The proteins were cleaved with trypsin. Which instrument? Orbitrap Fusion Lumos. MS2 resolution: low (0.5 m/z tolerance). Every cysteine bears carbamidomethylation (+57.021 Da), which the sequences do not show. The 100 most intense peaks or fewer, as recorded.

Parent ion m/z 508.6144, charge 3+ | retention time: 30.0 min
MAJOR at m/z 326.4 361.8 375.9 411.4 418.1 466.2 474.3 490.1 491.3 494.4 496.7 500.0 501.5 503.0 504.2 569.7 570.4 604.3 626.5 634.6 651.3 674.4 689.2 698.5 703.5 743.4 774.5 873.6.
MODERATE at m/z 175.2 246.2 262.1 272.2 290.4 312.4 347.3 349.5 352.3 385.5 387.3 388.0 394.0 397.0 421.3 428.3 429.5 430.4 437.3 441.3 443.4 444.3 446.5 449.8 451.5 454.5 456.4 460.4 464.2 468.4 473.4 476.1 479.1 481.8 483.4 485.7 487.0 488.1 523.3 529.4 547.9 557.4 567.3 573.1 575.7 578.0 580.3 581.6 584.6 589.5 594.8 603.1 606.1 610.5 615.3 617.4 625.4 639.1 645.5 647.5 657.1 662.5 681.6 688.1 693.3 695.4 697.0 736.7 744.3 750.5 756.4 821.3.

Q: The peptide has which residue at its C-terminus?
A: K, lysine.

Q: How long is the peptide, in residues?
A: It contains 15 residues.

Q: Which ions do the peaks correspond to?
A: {"262.1": "b5++", "326.4": "b7++", "375.9": "b8++", "388.0": "y7++", "411.4": "b9++", "437.3": "y8++", "466.2": "y13+++", "501.5": "y10++", "503.0": "precursor-H2O+++", "523.3": "b5", "569.7": "y11++", "580.3": "b6", "604.3": "y5", "634.6": "y12++", "651.3": "b7", "689.2": "b14++", "698.5": "y13++", "703.5": "y6", "750.5": "b8", "774.5": "y7", "873.6": "y8"}

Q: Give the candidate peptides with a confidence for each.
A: GAKEHGAVAVERTAK (confidence 0.99)

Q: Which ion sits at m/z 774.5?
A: m/z 774.5: y7, the last 7 residues (AVERTAK), charge 1+.